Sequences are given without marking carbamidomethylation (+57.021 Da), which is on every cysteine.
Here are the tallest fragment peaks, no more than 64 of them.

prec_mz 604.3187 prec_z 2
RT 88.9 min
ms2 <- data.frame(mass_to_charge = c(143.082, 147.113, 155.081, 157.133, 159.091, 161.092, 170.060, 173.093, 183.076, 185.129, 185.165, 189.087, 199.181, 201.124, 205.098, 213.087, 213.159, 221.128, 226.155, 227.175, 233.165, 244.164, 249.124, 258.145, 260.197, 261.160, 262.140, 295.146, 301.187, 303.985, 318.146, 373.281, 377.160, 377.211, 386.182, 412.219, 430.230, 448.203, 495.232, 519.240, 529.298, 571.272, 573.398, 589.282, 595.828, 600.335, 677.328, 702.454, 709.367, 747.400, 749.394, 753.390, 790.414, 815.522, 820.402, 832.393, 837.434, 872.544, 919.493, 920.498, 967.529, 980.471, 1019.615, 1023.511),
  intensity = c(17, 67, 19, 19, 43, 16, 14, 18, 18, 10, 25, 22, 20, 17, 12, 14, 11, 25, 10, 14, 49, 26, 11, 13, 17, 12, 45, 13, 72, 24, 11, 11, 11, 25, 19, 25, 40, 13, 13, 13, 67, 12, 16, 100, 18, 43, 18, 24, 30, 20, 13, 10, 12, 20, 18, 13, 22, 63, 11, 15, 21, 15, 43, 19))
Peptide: ALWQFNGMIK
Match probability: 0.99
Also possible: nothing close
Chemical formula: C57H86N14O13S; Calculated monoisotopic mass: 1206.6219 Da; Explained intensity: 16%; From protein: Phospholipase A2 (PLA2G1B, P00593); Position in protein: 23-32; Species: Bos taurus; Measured neutral mass: 1206.623 Da
Peak identities: 147.113 (y1) | 157.133 (a2) | 159.091 (imm(W)) | 185.129 (b2) | 260.197 (y2) | 709.367 (y6) | 820.402 (y7-17) | 837.434 (y7) | 1023.511 (y8)

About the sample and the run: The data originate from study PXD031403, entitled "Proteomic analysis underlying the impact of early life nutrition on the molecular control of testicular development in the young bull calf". Species sampled: Bos taurus. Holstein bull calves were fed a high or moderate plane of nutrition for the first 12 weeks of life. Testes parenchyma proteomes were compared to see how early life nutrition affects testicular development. Digested with trypsin. For these measurements the instrument was Q Exactive and fragmentation was done by HCD.